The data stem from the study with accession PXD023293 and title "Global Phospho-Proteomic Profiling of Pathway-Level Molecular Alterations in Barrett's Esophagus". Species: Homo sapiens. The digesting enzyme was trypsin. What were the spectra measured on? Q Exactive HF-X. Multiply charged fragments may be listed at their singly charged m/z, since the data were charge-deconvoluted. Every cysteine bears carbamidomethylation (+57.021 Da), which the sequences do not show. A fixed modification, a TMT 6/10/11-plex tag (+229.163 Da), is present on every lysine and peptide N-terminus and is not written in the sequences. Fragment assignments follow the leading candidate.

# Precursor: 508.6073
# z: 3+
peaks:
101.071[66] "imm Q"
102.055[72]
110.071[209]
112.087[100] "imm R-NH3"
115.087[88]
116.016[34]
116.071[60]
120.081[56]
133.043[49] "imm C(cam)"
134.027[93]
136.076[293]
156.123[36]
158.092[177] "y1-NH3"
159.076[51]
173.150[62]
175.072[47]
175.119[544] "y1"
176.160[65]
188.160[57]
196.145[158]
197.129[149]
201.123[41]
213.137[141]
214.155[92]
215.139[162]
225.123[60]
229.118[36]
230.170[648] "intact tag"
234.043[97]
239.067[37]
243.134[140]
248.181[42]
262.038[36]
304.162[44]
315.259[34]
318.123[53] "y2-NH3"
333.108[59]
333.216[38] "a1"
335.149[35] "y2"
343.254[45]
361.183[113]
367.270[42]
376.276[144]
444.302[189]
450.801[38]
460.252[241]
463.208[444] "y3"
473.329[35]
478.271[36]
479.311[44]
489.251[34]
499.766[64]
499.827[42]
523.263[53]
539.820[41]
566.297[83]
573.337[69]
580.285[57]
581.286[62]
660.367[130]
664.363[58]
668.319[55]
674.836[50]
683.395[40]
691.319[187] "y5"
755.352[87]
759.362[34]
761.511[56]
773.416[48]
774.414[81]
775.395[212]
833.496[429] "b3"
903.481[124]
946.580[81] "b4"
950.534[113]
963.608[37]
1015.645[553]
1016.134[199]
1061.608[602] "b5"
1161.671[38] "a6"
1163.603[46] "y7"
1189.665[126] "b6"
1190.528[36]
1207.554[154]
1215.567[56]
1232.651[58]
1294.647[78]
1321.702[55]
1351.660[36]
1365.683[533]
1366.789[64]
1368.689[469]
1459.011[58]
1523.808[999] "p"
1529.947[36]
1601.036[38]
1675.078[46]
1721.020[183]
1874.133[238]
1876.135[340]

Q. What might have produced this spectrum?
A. {"MKDLDQCR": "almost certain"}

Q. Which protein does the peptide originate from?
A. Protein S100-A10 (S100A10, P60903), residues 56 to 63.

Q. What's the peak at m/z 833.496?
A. m/z 833.496 corresponds to b3, i.e. the first 3 residues (MKD), charge 1+.

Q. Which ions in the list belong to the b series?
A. b3, b4, b5 and b6.